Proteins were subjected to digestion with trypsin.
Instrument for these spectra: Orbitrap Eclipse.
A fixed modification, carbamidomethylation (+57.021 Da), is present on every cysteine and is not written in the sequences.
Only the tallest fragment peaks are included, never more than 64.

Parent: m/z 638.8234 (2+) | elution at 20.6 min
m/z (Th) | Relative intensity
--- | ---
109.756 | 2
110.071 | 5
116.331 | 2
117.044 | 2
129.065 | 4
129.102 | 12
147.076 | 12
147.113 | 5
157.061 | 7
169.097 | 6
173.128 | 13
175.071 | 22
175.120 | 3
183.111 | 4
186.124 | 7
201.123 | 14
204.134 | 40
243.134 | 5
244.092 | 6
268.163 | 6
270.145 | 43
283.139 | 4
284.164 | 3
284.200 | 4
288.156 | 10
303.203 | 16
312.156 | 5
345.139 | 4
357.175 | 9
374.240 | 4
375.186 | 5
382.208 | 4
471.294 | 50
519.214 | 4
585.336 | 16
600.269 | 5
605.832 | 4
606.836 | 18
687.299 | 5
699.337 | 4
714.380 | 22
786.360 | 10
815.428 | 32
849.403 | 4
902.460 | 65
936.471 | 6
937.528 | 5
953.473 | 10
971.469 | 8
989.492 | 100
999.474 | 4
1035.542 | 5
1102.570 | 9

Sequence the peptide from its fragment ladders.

Precursor: m/z 638.8234; charge: 2+; neutral mass: 1275.632 Da.

In the y series, reading runs from the C-terminus and begins at water plus a proton (19.018):
y1 147.113: +128.095 = K
y2 204.134: +57.021 = G
y3 303.203: +99.069 = V
y4 374.240: +71.037 = A
y5 471.294: +97.054 = P
y6 585.336: +114.042 = N
y7 714.380: +129.044 = E
y8 815.428: +101.048 = T
y9 902.460: +87.032 = S
y10 989.492: +87.032 = S
y11 1102.570: +113.078 = L/I
How far from the last y ion to MH+? 174.07 = a gap consistent with S + S

The b ladder begins at 1.007 (a proton) and is read from the N-terminus:
b2 175.071: +174.064 = a gap consistent with S + S
b3 288.156: +113.085 = L/I
b4 375.186: +87.030 = S

Putting the steps together: [174.064 Da]LSSTENPAVGK. This is not a full sequence. Each L may be isoleucine.

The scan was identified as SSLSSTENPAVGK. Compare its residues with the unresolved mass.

174.064: SS, 174.064 by calculation
Total: 1275.631 Da calculated, 1275.632 Da from the precursor.

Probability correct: 99%
Fragment annotation:
147.113 y1
204.134 y2
303.203 y3
374.240 y4
471.294 y5
585.336 y6
714.380 y7
815.428 y8
902.460 y9
989.492 y10
1102.570 y11
175.071 b2
288.156 b3
375.186 b4
129.102 y1-H2O
186.124 y2-H2O
157.061 b2-H2O
270.145 b3-H2O
357.175 b4-H2O
147.076 a2
169.097 PA internal
173.128 SL-CO internal
183.111 SL-H2O internal
201.123 SL internal
244.092 EN internal
268.163 PAV internal
283.139 NPA internal
345.139 TEN internal
382.208 NPAV internal